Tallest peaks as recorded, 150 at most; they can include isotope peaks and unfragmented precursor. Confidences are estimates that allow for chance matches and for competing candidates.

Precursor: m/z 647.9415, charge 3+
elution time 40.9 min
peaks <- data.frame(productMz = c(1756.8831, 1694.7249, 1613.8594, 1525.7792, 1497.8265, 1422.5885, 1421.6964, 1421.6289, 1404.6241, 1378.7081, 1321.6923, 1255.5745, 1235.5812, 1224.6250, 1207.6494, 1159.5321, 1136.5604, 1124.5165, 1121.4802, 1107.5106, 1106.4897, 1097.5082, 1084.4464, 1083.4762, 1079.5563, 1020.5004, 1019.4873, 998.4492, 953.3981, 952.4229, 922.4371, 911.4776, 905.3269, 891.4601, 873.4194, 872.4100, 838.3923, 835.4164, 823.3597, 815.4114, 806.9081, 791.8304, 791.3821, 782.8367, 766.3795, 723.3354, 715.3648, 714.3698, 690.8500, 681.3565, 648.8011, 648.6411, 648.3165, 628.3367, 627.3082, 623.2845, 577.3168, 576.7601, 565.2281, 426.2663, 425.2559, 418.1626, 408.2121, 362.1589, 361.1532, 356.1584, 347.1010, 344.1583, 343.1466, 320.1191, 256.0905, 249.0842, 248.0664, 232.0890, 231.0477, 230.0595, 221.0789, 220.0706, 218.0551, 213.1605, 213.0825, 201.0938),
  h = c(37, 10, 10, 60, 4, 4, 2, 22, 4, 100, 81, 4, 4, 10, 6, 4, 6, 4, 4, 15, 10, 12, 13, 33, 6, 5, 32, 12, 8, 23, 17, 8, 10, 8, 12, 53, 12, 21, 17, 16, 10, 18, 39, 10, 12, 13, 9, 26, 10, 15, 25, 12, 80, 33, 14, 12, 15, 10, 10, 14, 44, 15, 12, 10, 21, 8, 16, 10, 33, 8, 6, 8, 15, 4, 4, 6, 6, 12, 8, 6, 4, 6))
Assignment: C[Carbamidomethyl]SLC[Carbamidomethyl]GEESFGTSSDHIR
Match probability: 99%
Mods: carbamidomethylation on C1 and carbamidomethylation on C4
Backbone bonds with an ion: 9 of 16
Order not shown by the fragments: C1-S2, G5-E6, E7-S8, T11-S12, S13-D14, H15-R17
Fragment matches:
220.0706  a2
230.0595  b2-H2O
248.0664  b2
343.1466  b3-H2O
347.1010  int. C[Carbamidomethyl]GE
361.1532  b3
362.1589  b3 isotope
408.2121  y7²⁺
425.2559  y3
627.3082  y5
815.4114  y7
872.4100  y8
873.4194  y8 isotope
905.3269  b8-H2O
1019.4873  y9
1235.5812  y11
1404.6241  y13-NH3
1421.6289  y13
1694.7249  y15
Likely also present: GESGSFGPAGPAGLRGPSGER, 3+, precursor 648.32. Ions: b6 565.2281, y14 1321.6923, y15 1378.7081, y16 1525.7792

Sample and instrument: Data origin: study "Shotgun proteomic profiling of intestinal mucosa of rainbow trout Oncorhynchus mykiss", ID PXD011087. The sample analysed here came from Oncorhynchus mykiss. Protease: trypsin. Instrument: TripleTOF 5600.